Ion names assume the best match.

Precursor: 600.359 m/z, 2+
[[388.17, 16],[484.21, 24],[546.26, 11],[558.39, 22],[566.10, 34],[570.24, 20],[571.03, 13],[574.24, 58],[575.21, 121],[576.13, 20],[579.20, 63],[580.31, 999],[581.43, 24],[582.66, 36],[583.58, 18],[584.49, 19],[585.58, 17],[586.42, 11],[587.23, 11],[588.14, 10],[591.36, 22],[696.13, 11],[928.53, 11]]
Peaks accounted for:
m/z 484.21: b4
m/z 579.20: b5-H2O
m/z 580.31: b5-NH3
m/z 581.43: b5-NH3 iso1
m/z 591.36: parent-H2O++
Interpretation: (cam)-TLVLIGASGVGR
Probability correct: 40%
Also possible: none found
Observed mass: 1198.703 Da

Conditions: The digest was prepared with trypsin. Fragmented using CID. Fragment m/z values are accurate only to about 0.5.